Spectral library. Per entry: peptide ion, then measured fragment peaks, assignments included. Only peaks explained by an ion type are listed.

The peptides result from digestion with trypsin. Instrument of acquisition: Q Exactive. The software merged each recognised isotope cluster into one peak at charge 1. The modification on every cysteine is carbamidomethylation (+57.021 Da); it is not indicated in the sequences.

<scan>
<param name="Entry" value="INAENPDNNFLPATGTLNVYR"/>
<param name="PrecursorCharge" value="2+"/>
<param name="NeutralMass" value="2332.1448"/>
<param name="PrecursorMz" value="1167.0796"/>
<mzs>120.081 136.075 158.092 175.118 186.086 200.139 201.086 211.108 213.086 226.082 228.133 244.092 299.169 315.128 327.127 338.180 376.160 400.219 411.187 428.210 429.170 437.249 441.169 525.227 542.253 551.290 588.238 664.373 701.325 765.421 822.443 923.488 965.390 994.527 1074.557 1091.576 1112.458 1204.659 1351.725 1465.777 1791.884</mzs>
<intensities>1 2 2 8 5 2 3 1 2 2 15 2 10 11 6 8 2 1 1 3 4 3 6 4 4 6 6 3 2 2 11 7 2 4 4 100 3 16 6 2 9</intensities>
<assignment>"imm. F" "imm. Y" "y1-NH3" "y1" "int. NA" "a2" "int. AE" "b2-NH3" "int. PD" "int. EN-H2O" "b2" "int. EN" "b3" "int. NAE" "int. NPD" "y2" "int. NNF" "a4" "b4-NH3" "b4" "int. NAEN" "y3" "int. NPDN" "b5-NH3" "b5" "y4" "int. PDNNF" "y5" "int. PDNNFL" "y6" "y7" "y8" "b9-NH3" "y9" "y10-NH3" "y10" "b10-NH3" "y11" "y12" "y13" "y16"</assignment>
</scan>
Reliability: 0.99

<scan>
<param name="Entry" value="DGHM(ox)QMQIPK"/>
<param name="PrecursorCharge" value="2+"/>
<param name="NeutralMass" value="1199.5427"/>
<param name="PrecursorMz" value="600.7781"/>
<mzs>101.071 101.107 110.071 129.102 130.086 147.112 183.148 211.143 226.154 242.148 244.164 282.118 292.102 310.113 357.249 393.150 407.139 457.147 521.210 585.205 616.345 652.251 716.244 744.402 780.305 826.288 827.438 844.301 891.439 893.386 957.384 964.493 1028.495</mzs>
<intensities>7 5 40 38 13 32 5 6 24 4 100 2 5 25 5 3 3 6 5 7 2 6 9 3 14 4 7 19 2 10 5 9 7</intensities>
<assignment>"imm. Q" "imm. K" "imm. H" "y1-H2O" "y1-NH3" "y1" "int. IP-CO" "int. IP" "y2-H2O" "int. QI" "y2" "a3" "b3-H2O" "b3" "y3" "b4-CH4SO" "int. M(ox)QM" "b4" "b5-CH4SO" "b5" "y5" "b6-CH4SO" "b6" "y6" "b7-CH4SO" "b7-H2O" "y7-CH4SO" "b7" "y7" "b8-CH4SO" "b8" "y8-CH4SO" "y8"</assignment>
</scan>
Reliability: 0.99

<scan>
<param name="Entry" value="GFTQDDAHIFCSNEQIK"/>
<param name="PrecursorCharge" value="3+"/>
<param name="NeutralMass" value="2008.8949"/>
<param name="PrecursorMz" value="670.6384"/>
<mzs>101.071 102.055 110.071 120.080 129.102 130.086 133.043 147.112 177.101 202.082 205.096 209.103 212.101 223.154 230.112 242.149 244.091 251.150 260.195 306.144 371.228 439.155 717.273 718.371 844.372 854.338 878.400 1025.464 1138.535 1275.605 1576.688 1805.801</mzs>
<intensities>9 4 43 100 23 14 4 25 85 3 20 7 5 3 11 5 3 4 10 5 3 7 3 11 11 12 10 39 11 4 9 6</intensities>
<assignment>"imm. Q" "imm. E" "imm. H" "imm. F" "y1-H2O" "y1-NH3" "imm. C(cam)" "y1" "a2" "int. SN" "b2" "int. AH" "int. TQ-H2O" "int. HI-CO" "int. TQ" "int. QI" "int. QD" "int. HI" "y2" "b3" "y3-NH3" "int. DDAH" "b7-H2O" "y6" "y14-NH3 2+" "b8-H2O" "y7" "y8" "y9" "y10" "y13" "y15"</assignment>
</scan>
Reliability: 0.99

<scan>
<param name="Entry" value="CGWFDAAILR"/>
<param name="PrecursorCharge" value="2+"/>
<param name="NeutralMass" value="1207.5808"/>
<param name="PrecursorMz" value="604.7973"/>
<mzs>120.080 133.042 157.133 158.091 159.091 175.118 185.127 190.063 200.047 218.058 227.174 244.107 258.107 271.174 288.202 334.138 371.188 376.142 401.285 404.135 405.176 472.319 543.357 658.384 805.452 991.528 1048.556</mzs>
<intensities>39 23 4 3 98 38 5 21 4 63 4 5 4 10 9 5 5 13 10 51 4 13 68 61 100 25 10</intensities>
<assignment>"imm. F" "a1" "int. AI-CO" "y1-NH3" "imm. W" "y1" "int. AI" "a2" "b2-H2O" "b2" "int. IL" "int. GW" "int. DAA" "y2-NH3" "y2" "int. FDA" "int. DAAI" "a3" "y3" "b3" "int. FDAA" "y4" "y5" "y6" "y7" "y8" "y9"</assignment>
</scan>
Reliability: 0.99

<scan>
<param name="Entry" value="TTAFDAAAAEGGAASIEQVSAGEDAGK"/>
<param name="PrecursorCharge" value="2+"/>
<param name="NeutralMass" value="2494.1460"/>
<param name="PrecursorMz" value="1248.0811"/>
<mzs>120.081 129.102 130.086 143.082 147.113 173.092 185.091 186.124 187.071 191.118 204.135 214.119 219.112 256.129 258.109 274.141 275.170 302.099 329.145 334.139 390.199 405.179 435.186 518.225 519.242 536.235 576.261 589.259 607.268 630.285 647.295 660.299 678.307 731.333 734.329 749.349 802.373 833.394 961.449 1090.500 1290.602 1546.708</mzs>
<intensities>18 16 8 12 9 11 27 8 10 6 15 7 7 31 18 7 34 6 15 35 18 8 8 10 6 9 66 23 8 12 39 29 11 19 100 8 8 21 11 19 23 12</intensities>
<assignment>"imm. F" "y1-H2O" "y1-NH3" "int. AA" "y1" "int. TA" "b2-H2O" "y2-H2O" "int. DA" "int. AF-CO" "y2" "int. AAA" "int. AF" "b3-H2O" "int. EQ" "b3" "y3" "int. GED" "int. DAAA" "int. AFD" "y4" "int. AFDA" "int. TAFD" "b5-H2O" "y5" "b5" "y6" "b6-H2O" "b6" "y7-NH3" "y7" "b7-H2O" "b7" "b8-H2O" "y8" "b8" "b9-H2O" "y9" "y10" "y11" "y13" "y17"</assignment>
</scan>
Reliability: 0.99

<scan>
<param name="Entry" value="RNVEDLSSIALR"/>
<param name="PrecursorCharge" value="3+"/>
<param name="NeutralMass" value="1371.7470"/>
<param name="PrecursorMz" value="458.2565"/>
<mzs>102.055 112.087 147.076 157.108 157.133 158.092 173.128 175.071 175.118 185.128 201.122 227.065 236.666 245.076 271.151 271.176 288.202 359.238 370.219 407.704 471.264 472.323 482.232 499.261 559.354 596.276 597.262 614.286 646.385 727.370 796.391 814.397 883.421 901.439</mzs>
<intensities>7 2 3 3 7 5 17 2 25 6 9 2 2 2 6 5 8 39 13 2 3 18 2 12 34 2 4 100 33 13 5 2 6 3</intensities>
<assignment>"imm. E" "imm. R-NH3" "int. SS-CO" "y1-H2O" "int. IA-CO" "y1-NH3" "int. LS-CO" "int. SS" "y1" "int. IA" "int. LS" "int. ED-H2O" "y4 2+" "int. ED" "b2" "y2-NH3" "y2" "y3" "b3" "b7 2+" "a4" "y4" "b4-NH3" "b4" "y5" "b5-H2O" "b5-NH3" "b5" "y6" "b6" "b7-H2O" "b7" "b8-H2O" "b8"</assignment>
</scan>
Reliability: 0.99